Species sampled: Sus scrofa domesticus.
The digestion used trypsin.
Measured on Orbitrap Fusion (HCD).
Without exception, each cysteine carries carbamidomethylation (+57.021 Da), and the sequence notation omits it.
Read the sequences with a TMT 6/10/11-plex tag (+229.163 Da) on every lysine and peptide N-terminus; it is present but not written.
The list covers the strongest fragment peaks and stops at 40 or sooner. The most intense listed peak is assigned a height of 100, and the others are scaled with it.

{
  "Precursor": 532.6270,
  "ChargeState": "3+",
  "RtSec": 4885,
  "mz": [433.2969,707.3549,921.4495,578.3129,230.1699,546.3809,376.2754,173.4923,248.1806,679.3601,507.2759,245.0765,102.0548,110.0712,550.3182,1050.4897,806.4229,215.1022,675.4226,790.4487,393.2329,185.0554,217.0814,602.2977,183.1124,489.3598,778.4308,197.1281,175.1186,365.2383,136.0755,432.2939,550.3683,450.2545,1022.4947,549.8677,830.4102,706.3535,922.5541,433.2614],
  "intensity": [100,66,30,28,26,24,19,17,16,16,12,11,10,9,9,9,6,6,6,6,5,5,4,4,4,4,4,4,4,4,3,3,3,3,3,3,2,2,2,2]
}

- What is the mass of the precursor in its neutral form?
  1594.859 Da, obtained as 3 × (m/z − 1.00728).

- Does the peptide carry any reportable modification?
  None to report.

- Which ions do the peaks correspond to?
  * 376.2754 = y1
* 433.2969 = y2
* 546.3809 = y3
* 675.4226 = y4
* 790.4487 = y5
* 393.2329 = b1
* 450.2545 = b2
* 507.2759 = b3
* 578.3129 = b4
* 707.3549 = b5
* 806.4229 = b6
* 921.4495 = b7
* 1050.4897 = b8
* 365.2383 = a1
* 550.3182 = a4
* 679.3601 = a5
* 778.4308 = a6
* 1022.4947 = a8
* 215.1022 = internal-VD
* 217.0814 = internal-DE-CO
* 245.0765 = internal-DE
* 102.0548 = imm. E
* 136.0755 = imm. Y
* 230.1699 = intact tag

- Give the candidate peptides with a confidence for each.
  YGGAEVDELGK
Estimated confidence: 0.99

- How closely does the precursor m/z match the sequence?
  The m/z should be 532.6276 in theory, so the error is -1.0 ppm.

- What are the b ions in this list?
  b1, b2, b3, b4, b5, b6, b7 and b8.

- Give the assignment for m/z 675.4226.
  The peak at m/z 675.4226 is y4: the last 4 residues (ELGK), charge 1+.